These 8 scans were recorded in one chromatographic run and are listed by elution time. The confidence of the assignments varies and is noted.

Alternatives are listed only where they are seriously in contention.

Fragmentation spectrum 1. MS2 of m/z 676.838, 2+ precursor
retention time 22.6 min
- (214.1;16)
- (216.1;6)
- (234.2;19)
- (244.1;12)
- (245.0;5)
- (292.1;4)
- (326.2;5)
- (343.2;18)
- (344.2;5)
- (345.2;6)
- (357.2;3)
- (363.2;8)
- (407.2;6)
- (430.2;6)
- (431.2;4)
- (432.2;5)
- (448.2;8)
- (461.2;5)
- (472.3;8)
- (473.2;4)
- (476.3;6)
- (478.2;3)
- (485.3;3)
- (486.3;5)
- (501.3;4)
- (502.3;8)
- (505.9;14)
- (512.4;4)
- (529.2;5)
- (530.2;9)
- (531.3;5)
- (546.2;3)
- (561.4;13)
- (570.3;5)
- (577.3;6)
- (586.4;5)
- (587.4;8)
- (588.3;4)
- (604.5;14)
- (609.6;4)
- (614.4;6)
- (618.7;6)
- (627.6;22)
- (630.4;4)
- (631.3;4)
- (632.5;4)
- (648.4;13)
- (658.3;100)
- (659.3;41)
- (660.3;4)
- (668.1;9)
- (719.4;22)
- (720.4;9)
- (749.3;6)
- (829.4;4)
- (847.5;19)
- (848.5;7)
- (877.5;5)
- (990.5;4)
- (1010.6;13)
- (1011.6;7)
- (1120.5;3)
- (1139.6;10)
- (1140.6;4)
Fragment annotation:
234.2	y2 +SK
363.2	y3 +E
476.3	y4 +I
604.5	y5 +Q
719.4	y6 +N[Deamidated]
847.5	y7 +K
1010.6	y8 +Y
505.9	y8²⁺
1139.6	y9 +E
570.3	y9²⁺
627.6	y10²⁺ +N
214.1	b2 +VN
343.2	b3 +E
749.3	b6 +YKN[Deamidated]
877.5	b7 +Q
990.5	b8 +I
216.1	y2-H2O
345.2	y3-H2O
586.4	y5-H2O
587.4	y5-NH3
829.4	y7-H2O
561.4	y9-H2O²⁺
326.2	b3-NH3
478.2	a4
668.1	parent-H2O²⁺
588.3	y5-NH3 13C
720.4	y6 13C
848.5	y7 13C
1011.6	y8 13C
1140.6	y9 13C
Proposed peptide: VNEYKN[Deamidated]QIESK
Conf.: 0.99
Competing matches: -

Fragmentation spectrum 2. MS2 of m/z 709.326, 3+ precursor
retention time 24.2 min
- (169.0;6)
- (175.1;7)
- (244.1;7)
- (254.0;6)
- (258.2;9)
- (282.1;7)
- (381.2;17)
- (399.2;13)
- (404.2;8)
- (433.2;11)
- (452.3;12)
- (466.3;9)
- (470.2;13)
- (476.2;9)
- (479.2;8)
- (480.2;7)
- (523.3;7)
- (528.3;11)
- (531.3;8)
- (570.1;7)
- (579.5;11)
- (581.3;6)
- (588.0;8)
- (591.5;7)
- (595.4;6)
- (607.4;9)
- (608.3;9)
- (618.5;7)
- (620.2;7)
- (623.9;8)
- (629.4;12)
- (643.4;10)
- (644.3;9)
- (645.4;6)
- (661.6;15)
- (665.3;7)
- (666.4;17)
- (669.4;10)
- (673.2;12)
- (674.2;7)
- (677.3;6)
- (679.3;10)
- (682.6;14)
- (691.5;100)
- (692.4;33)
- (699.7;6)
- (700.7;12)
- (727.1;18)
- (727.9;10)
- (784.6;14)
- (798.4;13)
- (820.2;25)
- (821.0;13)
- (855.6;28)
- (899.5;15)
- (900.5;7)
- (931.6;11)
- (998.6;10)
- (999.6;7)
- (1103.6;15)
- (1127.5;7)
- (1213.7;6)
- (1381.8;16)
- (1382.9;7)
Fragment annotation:
404.2	y4
661.6	y6 +QE
798.4	y7 +H
899.5	y8 +T
998.6	y9 +V
1213.7	y11 +SQ
607.4	y11²⁺
1381.8	y13 +PA
691.5	y13²⁺
727.1	y14²⁺ +A
784.6	y15²⁺ +D
820.2	y16²⁺ +A
855.6	y17²⁺ +A
258.2	y2-H2O
682.6	y13-H2O²⁺
169.0	b2-H2O
399.2	b4-H2O
470.2	b5-H2O
531.3	a6
900.5	y8 13C
999.6	y9 13C
1382.9	y13 13C
Proposed peptide: EGTEAADAPASQVTHQEGAQ[Deamidated]K
Conf.: 0.90
Competing matches: -

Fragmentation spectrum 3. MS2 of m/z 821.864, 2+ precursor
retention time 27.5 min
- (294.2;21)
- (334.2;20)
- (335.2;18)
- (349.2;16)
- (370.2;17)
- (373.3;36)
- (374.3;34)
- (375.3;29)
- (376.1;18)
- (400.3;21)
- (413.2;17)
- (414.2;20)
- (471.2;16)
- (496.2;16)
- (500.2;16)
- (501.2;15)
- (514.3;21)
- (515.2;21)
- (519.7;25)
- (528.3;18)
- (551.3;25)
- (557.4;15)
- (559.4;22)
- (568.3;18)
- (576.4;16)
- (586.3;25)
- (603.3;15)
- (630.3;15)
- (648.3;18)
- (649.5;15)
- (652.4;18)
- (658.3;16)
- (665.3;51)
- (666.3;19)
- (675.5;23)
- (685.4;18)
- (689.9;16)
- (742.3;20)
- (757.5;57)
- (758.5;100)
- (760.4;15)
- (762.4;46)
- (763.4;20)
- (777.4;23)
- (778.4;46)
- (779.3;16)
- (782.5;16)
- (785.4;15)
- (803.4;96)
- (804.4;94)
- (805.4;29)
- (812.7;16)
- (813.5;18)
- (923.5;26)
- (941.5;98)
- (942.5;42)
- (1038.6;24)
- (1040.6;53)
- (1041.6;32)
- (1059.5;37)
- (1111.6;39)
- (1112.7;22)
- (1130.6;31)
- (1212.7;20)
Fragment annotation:
349.2	y3 +SDK
551.3	y5 +SD
665.3	y6 +N
778.4	y7 +I
941.5	y8 +Y
1040.6	y9 +V
1111.6	y10 +A
1212.7	y11 +T
603.3	b7
648.3	y6-NH3
760.4	y7-H2O
413.2	b5-H2O
414.2	b5-NH3
514.3	b6-H2O
586.3	b7-NH3
685.4	b8-NH3
666.3	y6 13C
779.3	y7 13C
942.5	y8 13C
1041.6	y9 13C
1112.7	y10 13C
Proposed peptide: N[Deamidated]GSGNTAVYINSDSDK
Conf.: 0.70
Competing matches: NGSGN[Deamidated]TAVYINSDSDK, probability 0.15
The site of the modification is ambiguous.

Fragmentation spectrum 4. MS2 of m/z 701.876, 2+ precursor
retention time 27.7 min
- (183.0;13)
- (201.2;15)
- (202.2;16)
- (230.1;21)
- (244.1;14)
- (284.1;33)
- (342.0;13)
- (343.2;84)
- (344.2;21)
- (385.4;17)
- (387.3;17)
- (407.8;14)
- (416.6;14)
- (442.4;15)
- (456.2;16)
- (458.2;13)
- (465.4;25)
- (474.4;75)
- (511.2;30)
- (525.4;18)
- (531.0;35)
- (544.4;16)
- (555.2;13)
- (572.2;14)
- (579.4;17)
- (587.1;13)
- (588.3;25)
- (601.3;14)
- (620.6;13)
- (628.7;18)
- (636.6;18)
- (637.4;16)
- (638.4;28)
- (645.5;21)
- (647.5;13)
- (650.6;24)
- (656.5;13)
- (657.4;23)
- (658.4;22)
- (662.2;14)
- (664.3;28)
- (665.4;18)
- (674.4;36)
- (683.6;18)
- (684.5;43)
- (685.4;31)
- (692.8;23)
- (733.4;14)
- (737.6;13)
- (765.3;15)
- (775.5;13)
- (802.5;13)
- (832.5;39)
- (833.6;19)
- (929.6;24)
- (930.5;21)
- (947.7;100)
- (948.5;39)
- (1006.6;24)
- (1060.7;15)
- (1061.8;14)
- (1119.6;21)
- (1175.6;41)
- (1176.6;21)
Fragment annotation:
284.1	y2 +HK
525.4	y4 +QI
638.4	y5 +L
775.5	y6 +H
832.5	y7 +G
947.7	y8 +N[Deamidated]
474.4	y8²⁺
1060.7	y9 +L
531.0	y9²⁺
1175.6	y10 +D
588.3	y10²⁺
645.5	y11²⁺ +N
343.2	b3 +IND
456.2	b4 +L
765.3	b7 +N[Deamidated]GH
1006.6	b9 +LQ
1119.6	b10 +I
692.8	parent-H2O²⁺
833.6	y7 13C
948.5	y8 13C
1176.6	y10 13C
Proposed peptide: INDLN[Deamidated]GHLQIHK
Conf.: 0.98
Competing matches: -

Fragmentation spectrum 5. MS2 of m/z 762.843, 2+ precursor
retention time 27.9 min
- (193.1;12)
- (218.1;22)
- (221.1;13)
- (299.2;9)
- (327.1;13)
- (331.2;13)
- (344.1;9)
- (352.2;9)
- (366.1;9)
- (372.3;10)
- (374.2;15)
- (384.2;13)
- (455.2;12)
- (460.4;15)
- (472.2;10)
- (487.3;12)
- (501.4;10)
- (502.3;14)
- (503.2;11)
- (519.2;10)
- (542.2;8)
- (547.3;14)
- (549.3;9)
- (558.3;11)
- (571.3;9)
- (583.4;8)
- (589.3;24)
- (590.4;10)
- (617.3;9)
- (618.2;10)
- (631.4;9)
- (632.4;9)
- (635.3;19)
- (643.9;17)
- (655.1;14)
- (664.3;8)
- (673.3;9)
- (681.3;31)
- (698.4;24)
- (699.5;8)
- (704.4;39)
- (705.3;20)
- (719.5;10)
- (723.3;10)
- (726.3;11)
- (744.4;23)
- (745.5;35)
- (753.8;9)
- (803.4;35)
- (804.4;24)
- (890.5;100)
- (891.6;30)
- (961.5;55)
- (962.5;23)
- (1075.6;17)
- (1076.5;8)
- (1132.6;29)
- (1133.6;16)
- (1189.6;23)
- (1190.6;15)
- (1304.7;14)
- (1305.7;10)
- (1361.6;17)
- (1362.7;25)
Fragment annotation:
218.1	y2 +AK
331.2	y3 +L
460.4	y4 +E
589.3	y5 +E
704.4	y6 +D
803.4	y7 +V
890.5	y8 +S
961.5	y9 +A
1075.6	y10 +N
1132.6	y11 +G
1189.6	y12 +G
1304.7	y13 +N[Deamidated]
1361.6	y14 +G
681.3	y14²⁺
221.1	b2 +YG
635.3	b7
547.3	b6-NH3
617.3	b7-H2O
618.2	b7-NH3
193.1	a2
753.8	parent-H2O²⁺
590.4	y5 13C
804.4	y7 13C
891.6	y8 13C
962.5	y9 13C
1076.5	y10 13C
1133.6	y11 13C
1190.6	y12 13C
1305.7	y13 13C
Proposed peptide: YGN[Deamidated]GGNASVDEELAK
Conf.: 0.80
Competing matches: YGNGGN[Deamidated]ASVDEELAK, probability 0.15
The site of the modification is ambiguous.

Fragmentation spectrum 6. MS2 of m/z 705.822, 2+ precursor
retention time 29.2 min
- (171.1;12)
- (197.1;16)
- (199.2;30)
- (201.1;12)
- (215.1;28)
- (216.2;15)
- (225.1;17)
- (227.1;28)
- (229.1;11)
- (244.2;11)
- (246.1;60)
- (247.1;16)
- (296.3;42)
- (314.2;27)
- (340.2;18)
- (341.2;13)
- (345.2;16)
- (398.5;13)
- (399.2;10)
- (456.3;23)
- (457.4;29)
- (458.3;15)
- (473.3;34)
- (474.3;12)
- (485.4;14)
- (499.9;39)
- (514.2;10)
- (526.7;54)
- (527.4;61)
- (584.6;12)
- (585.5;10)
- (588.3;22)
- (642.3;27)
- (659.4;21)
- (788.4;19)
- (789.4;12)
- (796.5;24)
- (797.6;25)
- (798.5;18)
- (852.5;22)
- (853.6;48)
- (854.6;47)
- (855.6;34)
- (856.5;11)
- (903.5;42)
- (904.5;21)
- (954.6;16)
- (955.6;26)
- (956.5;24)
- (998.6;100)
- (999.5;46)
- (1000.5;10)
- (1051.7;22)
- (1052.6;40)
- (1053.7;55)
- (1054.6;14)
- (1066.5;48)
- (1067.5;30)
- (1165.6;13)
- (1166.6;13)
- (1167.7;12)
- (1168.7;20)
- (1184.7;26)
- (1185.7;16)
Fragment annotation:
473.3	y4
588.3	y5 +N[Deamidated]
659.4	y6 +A
788.4	y7 +E
903.5	y8 +D
1066.5	y9 +Y
1165.6	y10 +V
345.2	b3 +MNV
456.3	y4-NH3
642.3	y6-NH3
229.1	b2-NH3 or y2-NH3
246.1	b2 or y2
474.3	y4 13C
789.4	y7 13C
904.5	y8 13C
1067.5	y9 13C
Proposed peptide: MNVYDEAN[Deamidated]NLAR
Conf.: 0.50
Competing matches: MNVYDEANN[Deamidated]LAR, probability 0.25
The site of the modification is ambiguous.

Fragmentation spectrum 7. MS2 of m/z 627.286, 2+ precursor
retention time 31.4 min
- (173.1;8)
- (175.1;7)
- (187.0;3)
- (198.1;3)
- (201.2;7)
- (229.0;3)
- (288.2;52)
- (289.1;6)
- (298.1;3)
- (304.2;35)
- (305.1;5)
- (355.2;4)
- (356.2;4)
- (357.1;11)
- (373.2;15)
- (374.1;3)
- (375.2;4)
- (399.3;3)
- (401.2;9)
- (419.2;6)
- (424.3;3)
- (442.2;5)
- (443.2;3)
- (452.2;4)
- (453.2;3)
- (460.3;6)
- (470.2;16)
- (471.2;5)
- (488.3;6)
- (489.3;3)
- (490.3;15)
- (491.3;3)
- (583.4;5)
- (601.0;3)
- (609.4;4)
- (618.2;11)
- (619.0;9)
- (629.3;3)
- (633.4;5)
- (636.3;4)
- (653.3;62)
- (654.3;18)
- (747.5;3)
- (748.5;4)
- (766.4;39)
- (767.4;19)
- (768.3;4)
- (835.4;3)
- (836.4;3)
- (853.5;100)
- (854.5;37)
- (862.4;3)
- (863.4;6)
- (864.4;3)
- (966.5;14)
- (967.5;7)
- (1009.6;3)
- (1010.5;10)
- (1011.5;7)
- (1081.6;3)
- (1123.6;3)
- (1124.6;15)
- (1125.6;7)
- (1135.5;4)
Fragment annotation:
175.1	y1 +R
304.2	y2 +E
419.2	y3 +D
490.3	y4 +A
653.3	y5 +Y
766.4	y6 +I
853.5	y7 +S
966.5	y8 +L
1081.6	y9 +D
173.1	b2 +N[Deamidated]G
288.2	b3 +D
401.2	b4 +L
488.3	b5 +S
636.3	y5-NH3
748.5	y6-H2O
470.2	b5-H2O
583.4	b6-H2O
373.2	a4
460.3	a5
618.2	parent-H2O²⁺
489.3	b5 13C
491.3	y4 13C
654.3	y5 13C
767.4	y6 13C
854.5	y7 13C
967.5	y8 13C
Proposed peptide: N[Deamidated]GDLSIYADER
Conf.: 0.98
Competing matches: -

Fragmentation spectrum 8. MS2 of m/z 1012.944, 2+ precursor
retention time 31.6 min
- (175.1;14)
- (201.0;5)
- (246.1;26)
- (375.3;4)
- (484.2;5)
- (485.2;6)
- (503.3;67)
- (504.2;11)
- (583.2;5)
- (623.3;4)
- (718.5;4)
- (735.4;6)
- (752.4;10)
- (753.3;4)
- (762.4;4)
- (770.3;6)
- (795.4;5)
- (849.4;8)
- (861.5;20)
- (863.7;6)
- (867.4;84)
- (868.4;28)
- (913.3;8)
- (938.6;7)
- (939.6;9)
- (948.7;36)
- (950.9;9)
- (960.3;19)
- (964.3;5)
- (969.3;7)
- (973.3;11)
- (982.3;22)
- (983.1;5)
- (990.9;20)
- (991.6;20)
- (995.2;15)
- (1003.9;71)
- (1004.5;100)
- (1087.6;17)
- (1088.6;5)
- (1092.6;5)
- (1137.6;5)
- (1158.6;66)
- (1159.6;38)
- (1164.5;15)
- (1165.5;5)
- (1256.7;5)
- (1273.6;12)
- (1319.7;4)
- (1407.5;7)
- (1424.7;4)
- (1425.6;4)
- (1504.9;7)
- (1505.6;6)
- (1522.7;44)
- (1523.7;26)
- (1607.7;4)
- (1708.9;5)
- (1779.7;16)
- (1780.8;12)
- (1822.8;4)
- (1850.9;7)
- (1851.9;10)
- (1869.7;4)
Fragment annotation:
175.1	y1 +R
246.1	y2 +A
375.3	y3 +E
503.3	y4 +Q
861.5	y7 +WGD
1087.6	y9 +PE
1158.6	y10 +A
1273.6	y11 +D
1424.7	y12 +E[Cation:Na]
1523.7	y13 +V
762.4	y13²⁺
948.7	y17²⁺
201.0	b2 +EA
752.4	b7
867.4	b8 +D
938.6	b9 +A
1164.5	b11 +PE
1522.7	b14 +WGD
1779.7	b16 +QE
1850.9	b17 +A
1256.7	y11-NH3
1505.6	y13-H2O
1607.7	y14-NH3
1708.9	y15-NH3
939.6	y17-H2O²⁺
484.2	b5-H2O
583.2	b6-H2O
735.4	b7-NH3
849.4	b8-H2O
1822.8	a17
1003.9	parent-H2O²⁺
504.2	y4 13C
753.3	b7 13C
868.4	b8 13C
1088.6	y9 13C
1159.6	y10 13C
1165.5	b11 13C
1425.6	y12 13C
1780.8	b16 13C
1851.9	b17 13C
Proposed peptide: EAVTTVEDAPEWGDQEAR plus a sodium ion in place of a proton (+21.982 Da), site not determined
Conf.: 0.90
Competing matches: -

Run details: The sample: organism: enrichment culture (Acetobacterium wieringae and Comamonas sp.); material: cells; medium: H2/bicarbonate minimal medium; treatment: isoprene; time: 10 days. Digested with trypsin. Measured on Orbitrap Fusion Lumos (HCD). Low-resolution MS/MS; allow 0.5 m/z on fragment masses.